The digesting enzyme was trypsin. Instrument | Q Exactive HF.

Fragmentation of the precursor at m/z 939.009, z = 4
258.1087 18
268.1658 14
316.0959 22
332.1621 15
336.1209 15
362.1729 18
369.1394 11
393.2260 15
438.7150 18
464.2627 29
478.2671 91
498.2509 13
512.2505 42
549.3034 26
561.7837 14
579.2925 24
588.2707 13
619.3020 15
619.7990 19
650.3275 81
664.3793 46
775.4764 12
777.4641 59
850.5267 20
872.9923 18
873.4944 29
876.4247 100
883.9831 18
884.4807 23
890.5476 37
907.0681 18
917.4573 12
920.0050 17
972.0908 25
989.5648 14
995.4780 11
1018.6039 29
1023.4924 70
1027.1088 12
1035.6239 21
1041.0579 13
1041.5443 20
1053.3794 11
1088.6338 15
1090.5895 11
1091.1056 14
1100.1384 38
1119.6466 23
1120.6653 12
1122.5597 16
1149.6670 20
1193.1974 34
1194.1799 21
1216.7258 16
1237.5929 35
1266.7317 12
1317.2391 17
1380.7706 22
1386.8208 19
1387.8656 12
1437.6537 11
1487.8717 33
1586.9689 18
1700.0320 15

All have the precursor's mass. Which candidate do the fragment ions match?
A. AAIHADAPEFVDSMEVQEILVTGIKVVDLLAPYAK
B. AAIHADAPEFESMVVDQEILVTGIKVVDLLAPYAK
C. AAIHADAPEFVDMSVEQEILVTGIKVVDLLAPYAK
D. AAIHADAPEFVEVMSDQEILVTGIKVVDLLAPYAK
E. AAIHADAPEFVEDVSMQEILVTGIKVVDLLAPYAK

Best fit: C
Matched b and y ions per candidate: 26 for A, 21 for B, 28 for C, 23 for D and 24 for E.

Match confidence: high
Fragment matches: 876.4247 b9; 478.2671 y4; 650.3275 b7; 1023.4924 b10; 512.2505 b10^2+; 1100.1384 y20^2+; 1237.5929 b12; 1193.1974 y22^2+; 1487.8717 y14; 464.2627 b5; 549.3034 y5; 579.2925 b6; 1035.6239 y19^2+; 850.5267 y16^2+; 1149.6670 y21^2+; 619.7990 b12^2+ isotope; 1386.8208 y13; 258.1087 internal EQ; 438.7150 b9^2+; 1586.9689 y15; 362.1729 internal FVD; 907.0681 y17^2+; 1122.5597 b11; 1216.7258 y11; 393.2260 b4; 332.1621 internal APY; 1088.6338 y10; 1700.0320 y16; 619.3020 b12^2+; 989.5648 y9; 561.7837 b11^2+; 588.2707 internal PEFVD; 775.4764 y7; 1027.1088 y19-17^2+; 1437.6537 b14-18